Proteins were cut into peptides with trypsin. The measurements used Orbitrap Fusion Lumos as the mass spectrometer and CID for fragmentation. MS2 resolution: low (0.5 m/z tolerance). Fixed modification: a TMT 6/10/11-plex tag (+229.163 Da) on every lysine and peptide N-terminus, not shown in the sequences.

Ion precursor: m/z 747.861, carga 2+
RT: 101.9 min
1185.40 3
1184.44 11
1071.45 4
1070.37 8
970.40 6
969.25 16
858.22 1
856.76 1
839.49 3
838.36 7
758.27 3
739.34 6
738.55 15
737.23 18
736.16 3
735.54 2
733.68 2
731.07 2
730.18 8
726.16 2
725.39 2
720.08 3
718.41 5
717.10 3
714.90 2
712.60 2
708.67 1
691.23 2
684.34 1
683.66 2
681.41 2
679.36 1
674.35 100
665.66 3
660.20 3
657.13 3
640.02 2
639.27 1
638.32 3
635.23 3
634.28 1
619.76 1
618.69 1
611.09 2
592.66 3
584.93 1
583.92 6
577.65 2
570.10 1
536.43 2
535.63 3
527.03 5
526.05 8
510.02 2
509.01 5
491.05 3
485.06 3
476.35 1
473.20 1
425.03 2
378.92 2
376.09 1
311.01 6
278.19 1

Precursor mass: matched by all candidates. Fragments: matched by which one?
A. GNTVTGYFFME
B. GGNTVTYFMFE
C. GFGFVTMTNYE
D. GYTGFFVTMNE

Option C, GFGFVTMTNYE.

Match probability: 99%
Fragment ions:
311.01: y2
425.03: y3
526.05: y4
657.13: y5
758.27: y6
491.05: b3
638.32: b4
737.23: b5
838.36: b6
969.25: b7
1070.37: b8
1184.44: b9
509.01: y4-NH3
738.55: precursor-H2O++
510.02: y4-NH3 isotope
639.27: b4 isotope
839.49: b6 isotope
970.40: b7 isotope
1071.45: b8 isotope
1185.40: b9 isotope